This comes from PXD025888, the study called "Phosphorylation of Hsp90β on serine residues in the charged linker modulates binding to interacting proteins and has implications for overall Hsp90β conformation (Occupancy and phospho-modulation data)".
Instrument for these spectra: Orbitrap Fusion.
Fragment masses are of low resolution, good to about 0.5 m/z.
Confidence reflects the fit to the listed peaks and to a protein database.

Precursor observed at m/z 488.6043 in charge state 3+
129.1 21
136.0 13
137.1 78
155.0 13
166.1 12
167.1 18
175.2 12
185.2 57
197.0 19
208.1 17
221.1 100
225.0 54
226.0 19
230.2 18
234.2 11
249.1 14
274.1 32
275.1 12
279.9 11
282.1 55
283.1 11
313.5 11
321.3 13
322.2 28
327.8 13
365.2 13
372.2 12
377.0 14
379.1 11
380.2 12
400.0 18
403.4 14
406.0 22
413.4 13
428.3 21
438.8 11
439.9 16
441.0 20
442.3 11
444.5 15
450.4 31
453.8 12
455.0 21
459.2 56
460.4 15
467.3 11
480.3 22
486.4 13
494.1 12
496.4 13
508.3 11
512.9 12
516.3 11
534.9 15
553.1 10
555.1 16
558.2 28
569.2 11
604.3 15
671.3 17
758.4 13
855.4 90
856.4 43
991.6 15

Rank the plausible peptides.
{"TFSHK(+8.01)PSLVHHR(+10.01)": "99%"}

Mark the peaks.
167.1 y1-H2O | 185.2 y1 | 221.1 a2 | 249.1 b2 | 322.2 y2 | 428.3 y7++ | 453.8 b8++ | 459.2 y3 | 460.4 y3 M+1 | 496.4 y8++ | 558.2 y4 | 671.3 y5 | 758.4 y6 | 855.4 y7 | 856.4 y7 M+1 | 991.6 y8